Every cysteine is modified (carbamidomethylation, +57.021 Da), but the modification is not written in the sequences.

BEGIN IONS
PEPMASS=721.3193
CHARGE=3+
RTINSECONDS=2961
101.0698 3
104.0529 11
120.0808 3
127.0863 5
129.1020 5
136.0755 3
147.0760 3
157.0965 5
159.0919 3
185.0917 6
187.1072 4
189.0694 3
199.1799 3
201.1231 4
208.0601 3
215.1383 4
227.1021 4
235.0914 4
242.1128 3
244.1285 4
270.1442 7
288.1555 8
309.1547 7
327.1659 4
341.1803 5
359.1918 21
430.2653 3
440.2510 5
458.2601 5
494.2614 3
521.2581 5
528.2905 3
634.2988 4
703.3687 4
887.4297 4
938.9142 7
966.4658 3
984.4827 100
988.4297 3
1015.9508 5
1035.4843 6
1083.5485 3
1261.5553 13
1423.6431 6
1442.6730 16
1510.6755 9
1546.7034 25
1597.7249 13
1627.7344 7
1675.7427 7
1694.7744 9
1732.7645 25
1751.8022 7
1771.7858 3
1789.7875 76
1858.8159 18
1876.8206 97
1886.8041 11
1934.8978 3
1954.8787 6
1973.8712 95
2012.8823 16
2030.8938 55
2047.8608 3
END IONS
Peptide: MGPSGGEGVEPERREAQDSSS
Match probability: 90%
Mods: none
Formula: C84H136N28O37S
Theoretical neutral mass: 2160.9342 Da
Error: +0.9 ppm
Matched intensity: 58%
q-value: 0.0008
Protein's organism: Mus musculus
Order not shown by the fragments: G8-E12, R13-S21
Labelled peaks: 1035.48: y9, 1546.70: y14, 1675.74: y15, 1732.76: y16, 1789.79: y17, 1876.82: y18, 938.91: y18++, 1973.87: y19, 2030.89: y20, 1015.95: y20++, 189.07: b2, 1771.79: y17-H2O, 1858.82: y18-H2O, 2012.88: y20-H2O, 129.10: int. GV-CO, 157.10: int. GV, 185.09: int. PS, 227.10: int. EP, 242.11: int. GPS, 101.07: imm. Q, 104.05: imm. M

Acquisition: Source organism: Mus musculus. Keep in mind that nobody digested this sample with a protease before measuring it. The experiment used Q Exactive as its mass spectrometer.